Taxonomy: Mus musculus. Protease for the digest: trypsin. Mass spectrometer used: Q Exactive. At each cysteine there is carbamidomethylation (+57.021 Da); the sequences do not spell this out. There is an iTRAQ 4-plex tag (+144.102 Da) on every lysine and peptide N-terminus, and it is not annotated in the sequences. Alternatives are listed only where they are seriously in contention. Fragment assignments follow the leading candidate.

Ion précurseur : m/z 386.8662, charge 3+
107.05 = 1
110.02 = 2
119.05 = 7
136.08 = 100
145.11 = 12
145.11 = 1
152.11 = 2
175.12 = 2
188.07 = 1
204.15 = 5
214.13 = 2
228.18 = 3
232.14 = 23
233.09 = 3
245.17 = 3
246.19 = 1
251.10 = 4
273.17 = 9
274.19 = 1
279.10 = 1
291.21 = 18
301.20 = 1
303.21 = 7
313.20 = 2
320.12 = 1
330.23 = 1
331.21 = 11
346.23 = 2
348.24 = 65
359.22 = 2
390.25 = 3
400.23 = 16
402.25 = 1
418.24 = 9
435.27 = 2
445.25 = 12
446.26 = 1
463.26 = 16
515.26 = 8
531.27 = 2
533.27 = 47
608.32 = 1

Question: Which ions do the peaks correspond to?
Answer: 291.21 (y1 +K), 348.24 (y2 +G), 463.26 (y3 +D), 232.14 (b1 +S), 331.21 (b2 +V), 418.24 (b3 +S), 533.27 (b4 +D), 274.19 (y1-NH3), 330.23 (y2-H2O), 445.25 (y3-H2O), 608.32 (y4-H2O), 313.20 (b2-H2O), 400.23 (b3-H2O), 515.26 (b4-H2O), 204.15 (a1), 303.21 (a2), 390.25 (a3), 251.10 (int(DY-CO)), 279.10 (int(DY)), 136.08 (Imm-Y), 145.11 (tag ion)

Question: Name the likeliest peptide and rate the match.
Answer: SVSDYDGK
P(correct): 0.99

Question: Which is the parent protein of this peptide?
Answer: Protein disulfide-isomerase (P4hb, P09103), residues 266 to 273.